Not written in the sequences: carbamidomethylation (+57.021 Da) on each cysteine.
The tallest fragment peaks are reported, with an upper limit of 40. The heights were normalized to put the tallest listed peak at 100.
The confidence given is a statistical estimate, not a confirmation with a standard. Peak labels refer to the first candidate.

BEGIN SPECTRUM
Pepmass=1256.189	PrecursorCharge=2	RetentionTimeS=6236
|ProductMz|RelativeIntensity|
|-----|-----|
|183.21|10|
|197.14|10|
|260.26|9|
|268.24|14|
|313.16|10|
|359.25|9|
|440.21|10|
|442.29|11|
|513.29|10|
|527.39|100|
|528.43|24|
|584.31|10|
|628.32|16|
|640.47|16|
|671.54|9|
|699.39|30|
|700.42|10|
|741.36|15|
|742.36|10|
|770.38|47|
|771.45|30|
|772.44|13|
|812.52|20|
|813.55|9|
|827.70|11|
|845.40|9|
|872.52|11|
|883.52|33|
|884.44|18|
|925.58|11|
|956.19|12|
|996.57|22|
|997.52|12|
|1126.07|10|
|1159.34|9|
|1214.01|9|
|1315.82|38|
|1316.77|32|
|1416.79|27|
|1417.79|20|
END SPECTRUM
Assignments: 260.26: y2, 359.25: y3, 527.39: y5, 640.47: y6, 812.52: y8, 1315.82: y12, 1416.79: y13, 313.16: b4, 442.29: b5, 513.29: b6, 628.32: b7, 699.39: b8, 770.38: b9, 883.52: b10, 996.57: b11, 197.14: b3-NH3, 528.43: y5 13C, 700.42: b8 13C, 771.45: b9 13C, 813.55: y8 13C, 884.44: b10 13C, 997.52: b11 13C, 1316.77: y12 13C, 1417.79: y13 13C
Likeliest peptide: AAAVEADAALLVTPEYNATIPAVLK (99%)
Elemental formula: C114H187N27O36 | Monoisotopic mass: 2510.3632 Da | Share of listed intensity explained: 77% | Cleavages seen: 15 of 24 | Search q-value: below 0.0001 | Order not shown by the fragments: A1-V4, P14-N17, A18-T19, P21-A22, L24-K25

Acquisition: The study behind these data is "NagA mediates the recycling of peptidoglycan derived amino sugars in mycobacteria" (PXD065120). The sample derives from Mycolicibacterium smegmatis. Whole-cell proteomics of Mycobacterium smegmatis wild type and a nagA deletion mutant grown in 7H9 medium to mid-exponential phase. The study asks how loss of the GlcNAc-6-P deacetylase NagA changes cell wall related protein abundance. Sample conditions: material: whole cells; medium: Middlebrook 7H9; time: mid-exponential phase (OD600 0.8); genotype: wild type. Peptides were generated by digestion with trypsin. Acquisition instrument: Orbitrap Fusion. The fragment scans are low resolution (about ±0.5 m/z).